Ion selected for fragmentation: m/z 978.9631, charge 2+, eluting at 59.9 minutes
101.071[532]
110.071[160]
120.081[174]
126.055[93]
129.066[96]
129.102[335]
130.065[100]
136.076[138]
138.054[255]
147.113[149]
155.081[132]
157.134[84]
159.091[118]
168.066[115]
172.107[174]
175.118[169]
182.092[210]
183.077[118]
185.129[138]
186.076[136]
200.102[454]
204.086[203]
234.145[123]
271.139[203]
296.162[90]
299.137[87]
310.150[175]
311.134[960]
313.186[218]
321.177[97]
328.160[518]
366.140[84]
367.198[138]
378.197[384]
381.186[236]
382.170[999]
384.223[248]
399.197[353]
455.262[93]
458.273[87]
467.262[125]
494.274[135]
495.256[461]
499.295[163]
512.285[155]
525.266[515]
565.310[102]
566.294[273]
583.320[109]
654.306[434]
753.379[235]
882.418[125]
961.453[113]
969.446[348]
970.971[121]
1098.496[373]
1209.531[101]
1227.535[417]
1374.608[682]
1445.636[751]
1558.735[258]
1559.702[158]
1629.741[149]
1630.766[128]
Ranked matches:
* QAQALAFEESEVEFGSSK	99%
Modified residues: none
Molecular formula: C85H129N21O32
Calculated mass: 1955.9113 Da
Precursor mass error: +0.2 ppm
Organism: Homo sapiens
Residues the ladder does not order: Q1-A2
Explained peaks: {"b4-NH3": 382.170, "b3-NH3": 311.134, "y13": 1445.636, "y12": 1374.608, "a1": 101.071, "b3": 328.160, "y5": 525.266, "b5-NH3": 495.256, "b2": 200.102, "y6": 654.306, "y11": 1227.535, "y4": 378.197, "y10": 1098.496, "b4": 399.197, "y9": 969.446, "y1-H2O": 129.102, "b6-NH3": 566.294, "y14": 1558.735, "int. AQAL": 384.223, "b4-H2O": 381.186, "y7": 753.379, "int. QAL": 313.186, "b2-H2O": 182.092, "int. AQA": 271.139, "b3-H2O": 310.150, "a2": 172.107, "Imm-F": 120.081, "b5": 512.285, "y15": 1629.741, "y1": 147.113, "int. AL": 185.129, "b5-H2O": 494.274, "y8": 882.418, "y2": 234.145, "b2-NH3": 183.077, "b6": 583.320, "b6-H2O": 565.310, "y11-H2O": 1209.531, "y3": 321.177, "int. AL-CO": 157.134}

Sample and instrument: Source organism: Homo sapiens. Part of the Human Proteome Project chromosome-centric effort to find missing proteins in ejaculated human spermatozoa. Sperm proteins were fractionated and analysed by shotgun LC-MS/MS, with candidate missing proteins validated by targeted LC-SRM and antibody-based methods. Recorded for this sample: material: ejaculated spermatozoa. Digestion was done with trypsin. Fragmented using HCD.